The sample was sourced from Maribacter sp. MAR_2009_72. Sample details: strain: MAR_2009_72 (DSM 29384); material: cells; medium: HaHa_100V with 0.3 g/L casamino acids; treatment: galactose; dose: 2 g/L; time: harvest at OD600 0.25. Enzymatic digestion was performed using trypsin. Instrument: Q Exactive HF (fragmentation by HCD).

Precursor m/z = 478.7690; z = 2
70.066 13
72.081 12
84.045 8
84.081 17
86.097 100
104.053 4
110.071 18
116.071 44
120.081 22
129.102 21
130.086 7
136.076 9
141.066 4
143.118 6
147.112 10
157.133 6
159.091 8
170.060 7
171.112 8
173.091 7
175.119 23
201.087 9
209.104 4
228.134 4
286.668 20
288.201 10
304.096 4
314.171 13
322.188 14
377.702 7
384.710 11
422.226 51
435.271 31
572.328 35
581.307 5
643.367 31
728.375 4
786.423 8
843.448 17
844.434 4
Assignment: EAIAHLFR (prob. 0.99)
Modified residues: none; Theoretical neutral mass: 955.5240 Da; Mass error: -0.5 ppm; Share of listed intensity explained: 53%; Cleavages seen: 6 of 7; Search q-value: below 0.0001; Observed mass: 955.523 Da; Order taken from the database: E1-A2
Ions assigned: 175.119 y1, 322.188 y2, 435.271 y3, 572.328 y4, 286.668 y4^2, 643.367 y5, 201.087 b2, 314.171 b3, 173.091 a2, 209.104 int. AH, 84.045 imm(E-18), 86.097 imm(L/I), 110.071 imm(H), 120.081 imm(F)